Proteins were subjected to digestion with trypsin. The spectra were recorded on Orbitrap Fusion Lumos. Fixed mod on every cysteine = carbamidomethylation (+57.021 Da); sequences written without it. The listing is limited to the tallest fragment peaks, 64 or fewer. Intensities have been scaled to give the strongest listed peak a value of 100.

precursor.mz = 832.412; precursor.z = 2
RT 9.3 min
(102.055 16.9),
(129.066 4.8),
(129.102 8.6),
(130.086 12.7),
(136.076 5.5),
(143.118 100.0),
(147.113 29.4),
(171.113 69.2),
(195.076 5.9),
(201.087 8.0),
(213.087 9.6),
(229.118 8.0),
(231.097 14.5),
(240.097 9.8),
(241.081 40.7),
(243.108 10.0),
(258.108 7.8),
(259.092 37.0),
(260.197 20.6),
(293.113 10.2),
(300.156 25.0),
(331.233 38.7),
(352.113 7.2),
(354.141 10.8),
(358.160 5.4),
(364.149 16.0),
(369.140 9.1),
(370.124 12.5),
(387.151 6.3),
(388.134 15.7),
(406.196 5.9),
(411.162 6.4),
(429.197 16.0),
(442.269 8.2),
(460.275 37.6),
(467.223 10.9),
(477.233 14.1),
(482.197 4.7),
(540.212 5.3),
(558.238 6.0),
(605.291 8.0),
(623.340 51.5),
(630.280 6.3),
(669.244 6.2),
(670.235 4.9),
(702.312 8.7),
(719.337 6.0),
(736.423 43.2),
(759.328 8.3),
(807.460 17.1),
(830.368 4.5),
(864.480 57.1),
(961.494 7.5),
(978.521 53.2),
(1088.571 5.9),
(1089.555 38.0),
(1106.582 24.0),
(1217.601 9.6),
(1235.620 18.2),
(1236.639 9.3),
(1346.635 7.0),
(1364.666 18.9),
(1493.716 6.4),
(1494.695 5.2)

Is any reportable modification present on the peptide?
Nope.

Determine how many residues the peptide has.
15 residues in total.

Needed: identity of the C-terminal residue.
That is lysine (K).

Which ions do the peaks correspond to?
143.118: a2
171.113: b2
864.480: y8
978.521: y9
623.340: y5
736.423: y6
241.081: EE-H2O internal
331.233: y3
1089.555: y10-NH3
460.275: y4
259.092: EE internal
147.113: y1
300.156: b3
1106.582: y10
260.197: y2
1364.666: y12
1235.620: y11
807.460: y7
102.055: immonium E
429.197: b4
364.149: YEA internal
388.134: EEE internal
231.097: EE-CO internal
477.233: ALYE internal
130.086: y1-NH3
370.124: EEE-H2O internal
293.113: YE internal
243.108: QN internal
240.097: EQ-H2O internal
369.140: EEQ-H2O internal
129.102: y1-H2O
442.269: y4-H2O
201.087: EA internal
229.118: VE internal
258.108: EQ internal
961.494: y9-NH3
1493.716: y13
387.151: EEQ internal
558.238: b5
406.196: LYE internal
1088.571: y10-H2O
136.076: immonium Y
358.160: VEE internal
129.066: GA internal

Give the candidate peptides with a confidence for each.
AVEEEQNGALYEAIK, probability 99%

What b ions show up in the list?
b2, b3, b4 and b5.